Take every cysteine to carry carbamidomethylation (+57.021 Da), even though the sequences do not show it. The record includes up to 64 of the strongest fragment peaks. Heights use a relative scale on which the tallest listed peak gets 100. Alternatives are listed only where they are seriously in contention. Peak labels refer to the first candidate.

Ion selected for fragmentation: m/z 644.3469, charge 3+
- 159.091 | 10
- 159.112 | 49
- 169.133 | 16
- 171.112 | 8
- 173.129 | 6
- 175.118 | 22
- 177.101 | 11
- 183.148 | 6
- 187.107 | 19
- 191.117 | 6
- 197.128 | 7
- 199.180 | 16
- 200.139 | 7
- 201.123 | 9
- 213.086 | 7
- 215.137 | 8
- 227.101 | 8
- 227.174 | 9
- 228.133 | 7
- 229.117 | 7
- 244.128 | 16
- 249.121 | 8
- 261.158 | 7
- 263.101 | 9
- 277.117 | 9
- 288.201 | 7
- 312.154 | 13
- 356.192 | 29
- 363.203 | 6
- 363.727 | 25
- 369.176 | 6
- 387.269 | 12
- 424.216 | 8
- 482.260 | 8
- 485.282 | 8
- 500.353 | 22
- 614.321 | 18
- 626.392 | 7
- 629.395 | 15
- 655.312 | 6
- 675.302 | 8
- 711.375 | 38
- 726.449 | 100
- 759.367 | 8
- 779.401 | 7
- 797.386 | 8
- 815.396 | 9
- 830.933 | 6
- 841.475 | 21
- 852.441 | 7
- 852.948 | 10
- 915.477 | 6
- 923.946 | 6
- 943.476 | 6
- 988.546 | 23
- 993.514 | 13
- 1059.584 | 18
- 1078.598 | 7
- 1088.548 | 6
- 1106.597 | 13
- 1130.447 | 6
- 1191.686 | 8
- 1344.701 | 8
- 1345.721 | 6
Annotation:
mz,ion
159.112,a2
169.133,internal PV-CO
171.112,internal GL
175.118,y1
187.107,b2
197.128,internal PV
213.086,internal DP
227.101,internal PE
244.128,b3
263.101,internal FD
288.201,y2
312.154,internal PVD
363.727,y6++
369.176,internal PVDG
387.269,y3
482.260,internal PVDGL
500.353,y4
629.395,y5
726.449,y6
759.367,b8
841.475,y7
943.476,b10
988.546,y8
1059.584,y9
1344.701,y12
Call: SVGFPVDGLAFDPELVIR 99%
Modifications: none
Chemical formula: C90H139N21O26
Precursor mass error: -0.6 ppm

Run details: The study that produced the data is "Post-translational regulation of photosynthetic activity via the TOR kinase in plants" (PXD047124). Source species: Nicotiana benthamiana. Sample conditions: material: leaf; treatment: AZD-8055 (TOR inhibitor); dose: 10 µM. Cleavage enzyme: trypsin. Data were collected with HCD fragmentation on Q Exactive.